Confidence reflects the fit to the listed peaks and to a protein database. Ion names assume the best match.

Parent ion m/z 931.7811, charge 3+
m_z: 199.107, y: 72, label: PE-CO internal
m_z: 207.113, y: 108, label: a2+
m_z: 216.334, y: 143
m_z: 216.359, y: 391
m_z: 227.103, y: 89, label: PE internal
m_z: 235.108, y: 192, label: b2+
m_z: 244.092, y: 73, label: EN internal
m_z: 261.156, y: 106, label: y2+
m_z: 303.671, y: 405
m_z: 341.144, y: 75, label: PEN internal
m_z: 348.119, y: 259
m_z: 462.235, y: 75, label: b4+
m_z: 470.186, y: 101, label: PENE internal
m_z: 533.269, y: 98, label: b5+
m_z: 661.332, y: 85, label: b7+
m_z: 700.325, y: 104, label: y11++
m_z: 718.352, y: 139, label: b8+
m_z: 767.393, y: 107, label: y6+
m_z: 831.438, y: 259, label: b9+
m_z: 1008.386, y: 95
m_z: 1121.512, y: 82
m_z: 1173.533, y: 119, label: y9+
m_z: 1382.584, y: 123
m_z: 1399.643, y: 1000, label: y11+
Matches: {"AYVQAGAGIVYDSVPENEYYETINK": "90%"}
Elemental formula: C126H185N29O43 | Calculated monoisotopic mass: 2792.3181 Da | Mass error: +1.2 ppm | Intensity explained: 65% | Backbone bonds with an ion: 10 of 24 | Protein: Anthranilate synthase component 1 (trpE, A0AAX1K1B5) | Protein's organism: Streptococcus mutans | Neutral mass: 2792.321 Da | Order not shown by the fragments: A1-Y2, V3-Q4, G6-A7, V10-V14, P15-E16, N17-Y19, Y20-I23, N24-K25

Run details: Sample source (organism): Streptococcus mutans serotype C. Recorded for this sample: material: cytoplasmic membrane; medium: Terleckyj defined medium; genotype: wild type. The protease here was trypsin. The instrument in this experiment was Q Exactive HF.